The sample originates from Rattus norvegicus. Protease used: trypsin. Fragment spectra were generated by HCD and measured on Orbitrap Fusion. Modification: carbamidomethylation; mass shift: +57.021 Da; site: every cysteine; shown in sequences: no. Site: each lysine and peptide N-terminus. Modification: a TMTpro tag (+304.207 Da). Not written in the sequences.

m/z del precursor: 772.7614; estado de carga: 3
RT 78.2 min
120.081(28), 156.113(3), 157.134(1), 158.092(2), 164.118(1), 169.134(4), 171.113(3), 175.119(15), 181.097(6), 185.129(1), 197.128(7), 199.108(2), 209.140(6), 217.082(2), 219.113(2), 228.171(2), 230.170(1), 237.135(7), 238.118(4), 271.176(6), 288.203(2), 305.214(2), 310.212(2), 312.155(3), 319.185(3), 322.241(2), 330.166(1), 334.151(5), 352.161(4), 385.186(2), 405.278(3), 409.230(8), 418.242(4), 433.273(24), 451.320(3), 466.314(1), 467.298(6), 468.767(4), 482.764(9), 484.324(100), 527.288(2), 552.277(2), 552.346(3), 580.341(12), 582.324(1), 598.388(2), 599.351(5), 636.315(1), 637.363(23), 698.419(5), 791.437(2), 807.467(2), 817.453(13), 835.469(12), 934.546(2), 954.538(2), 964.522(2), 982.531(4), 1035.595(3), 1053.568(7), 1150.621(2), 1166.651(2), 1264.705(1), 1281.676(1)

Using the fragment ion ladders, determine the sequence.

The 3+ precursor at m/z 772.7614 corresponds to a neutral mass of 2315.262 Da.

y ladder (C-terminus first), start = water + proton (19.018):
y1 175.119: +156.101 = R
y2 288.203: +113.084 = L/I
y4 484.324: +196.121 = a gap that fits P + V (order open)
y5 599.351: +115.027 = D
y6 698.419: +99.068 = V
y8 934.546: +236.127 = a gap that fits H + V (order open)
y9 1035.595: +101.049 = T
y10 1150.621: +115.026 = D
Last y ion to MH+: 1165.65 = unidentified residues

b fragments, read from the N-terminus, starting with one proton (1.007):
b1 433.273: +432.266 = Q with the terminal +304.21
b2 580.341: +147.068 = F
b3 637.363: +57.022 = G
b5 835.469: +198.106 = a gap that fits P + T (order open)
b6 982.531: +147.062 = F
b7 1053.568: +71.037 = A
b8 1166.651: +113.083 = L/I
b9 1281.676: +115.025 = D

These singly charged ions give only part of the sequence: QFG<198.106>FALDT<236.127>VD<196.121>LR. L = Leu or Ile.

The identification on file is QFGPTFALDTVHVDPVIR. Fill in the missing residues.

PT weighs 198.100, for the gap of 198.106.
VH weighs 236.127, for the gap of 236.127.
PV weighs 196.121, for the gap of 196.121.
Peptide mass: 2315.260 Da (calculated).

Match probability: 99%
Annotation:
imm F: 120.081
int. AL-CO: 157.134
y1-NH3: 158.092
int. PV-CO: 169.134
int. PT-CO: 171.113
y1: 175.119
int. PT-H2O: 181.097
int. AL: 185.129
int. PV: 197.128
int. PT: 199.108
int. VH-CO: 209.140
int. DT: 217.082
int. FA: 219.113
int. VH: 237.135
y2-NH3: 271.176
y2: 288.203
intact tag: 305.214
int. PVI: 310.212
int. VDP: 312.155
int. LDT: 330.166
int. HVD: 352.161
a1: 405.278
y7^2+: 418.242
b1: 433.273
y4-H2O: 466.314
y4-NH3: 467.298
y4: 484.324
a2: 552.346
b2: 580.341
y5-NH3: 582.324
y5: 599.351
b3: 637.363
y6: 698.419
a5: 807.467
b5-H2O: 817.453
b5: 835.469
y8: 934.546
a6: 954.538
b6-H2O: 964.522
b6: 982.531
y9: 1035.595
b7: 1053.568
y10: 1150.621
b8: 1166.651
b9: 1281.676